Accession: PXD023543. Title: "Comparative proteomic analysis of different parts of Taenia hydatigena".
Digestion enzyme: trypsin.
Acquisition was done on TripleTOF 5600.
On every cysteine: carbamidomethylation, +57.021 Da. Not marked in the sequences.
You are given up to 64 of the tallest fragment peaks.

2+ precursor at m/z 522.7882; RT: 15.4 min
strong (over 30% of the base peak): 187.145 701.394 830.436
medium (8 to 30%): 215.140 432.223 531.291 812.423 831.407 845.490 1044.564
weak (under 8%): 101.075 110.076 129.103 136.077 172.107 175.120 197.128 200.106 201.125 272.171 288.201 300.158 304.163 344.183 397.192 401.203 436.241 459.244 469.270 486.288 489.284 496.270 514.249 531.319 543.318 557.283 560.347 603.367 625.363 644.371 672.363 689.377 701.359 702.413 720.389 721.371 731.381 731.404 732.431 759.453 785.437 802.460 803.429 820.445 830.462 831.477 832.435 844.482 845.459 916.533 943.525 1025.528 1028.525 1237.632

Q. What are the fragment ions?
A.
| m/z | ion |
|---|---|
| 175.120 | y1 |
| 304.163 | y2 |
| 432.223 | y3 |
| 531.291 | y4 |
| 644.371 | y5 |
| 701.394 | y6 |
| 830.436 | y7 |
| 943.525 | y8 |
| 215.140 | b2 |
| 344.183 | b3 |
| 401.203 | b4 |
| 812.423 | y7-H2O |
| 197.128 | b2-H2O |
| 187.145 | a2 |
| 300.158 | IEG internal |

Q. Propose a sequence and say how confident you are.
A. TIEGLVQER, confident

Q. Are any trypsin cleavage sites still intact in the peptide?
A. No site was missed.

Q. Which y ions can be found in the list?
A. y1, y2, y3, y4, y5, y6, y7 and y8.

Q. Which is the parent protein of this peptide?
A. Microtubule-associated protein RP/EB family member 1 (TcWFU_008861, A0ABR4Q9R4, Taenia crassiceps), residues 221 to 229 (shared; other genes: 1).

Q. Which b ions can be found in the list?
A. b2, b3 and b4.